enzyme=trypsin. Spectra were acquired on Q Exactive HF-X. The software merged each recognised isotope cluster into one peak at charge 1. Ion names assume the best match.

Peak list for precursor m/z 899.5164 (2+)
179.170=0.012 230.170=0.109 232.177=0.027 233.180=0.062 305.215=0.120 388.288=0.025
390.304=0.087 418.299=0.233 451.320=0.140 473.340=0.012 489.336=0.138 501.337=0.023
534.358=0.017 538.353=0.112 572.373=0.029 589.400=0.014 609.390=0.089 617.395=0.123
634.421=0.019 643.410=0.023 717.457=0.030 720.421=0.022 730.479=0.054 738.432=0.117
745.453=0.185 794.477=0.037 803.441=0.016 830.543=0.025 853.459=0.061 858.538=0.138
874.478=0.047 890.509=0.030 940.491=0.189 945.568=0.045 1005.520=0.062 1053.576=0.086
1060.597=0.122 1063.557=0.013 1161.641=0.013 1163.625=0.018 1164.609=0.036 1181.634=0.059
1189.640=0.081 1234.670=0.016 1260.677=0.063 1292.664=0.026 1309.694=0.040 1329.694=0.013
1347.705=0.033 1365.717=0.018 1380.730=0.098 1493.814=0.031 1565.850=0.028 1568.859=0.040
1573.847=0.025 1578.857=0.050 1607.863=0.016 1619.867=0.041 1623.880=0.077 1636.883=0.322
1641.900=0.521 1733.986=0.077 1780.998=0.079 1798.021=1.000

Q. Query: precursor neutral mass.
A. The calculation (m/z − 1.00728) × 2 returns 1797.018 Da.

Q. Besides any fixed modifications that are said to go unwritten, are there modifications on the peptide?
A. Yes. Present: a TMTpro tag on the N-terminus and a TMTpro tag on K11.

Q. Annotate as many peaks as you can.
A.
451.32 y1 +K(tmtpro)
538.35 y2 +S
609.39 y3 +A
738.43 y4 +E
853.46 y5 +D
940.49 y6 +S
1053.58 y7 +I
1181.63 y8 +Q
1309.69 y9 +Q
1380.73 y10 +A
418.30 b1 +(tmtpro)-L
489.34 b2 +A
617.40 b3 +Q
745.45 b4 +Q
858.54 b5 +I
945.57 b6 +S
1060.60 b7 +D
1189.64 b8 +E
1260.68 b9 +A
1347.71 b10 +S
720.42 y4-H2O
1163.63 y8-H2O
1164.61 y8-NH3
1292.66 y9-NH3
1329.69 b10-H2O
390.30 a1
589.40 a3
717.46 a4
830.54 a5
1161.64 a8
890.51 prec-H2O^2
1798.02 prec
305.22 tag ion

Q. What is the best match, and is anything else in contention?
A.
#1 (tmtpro)-LAQQISDEASK(tmtpro) (prob. 99%)

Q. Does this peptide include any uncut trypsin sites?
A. None were missed.

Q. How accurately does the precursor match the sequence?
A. The theoretical m/z is 899.5137, which gives an error of +3.0 ppm.

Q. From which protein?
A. ubiquitinyl hydrolase 1 (LOC103062312, A0A9F2R306), residues 1221 to 1231.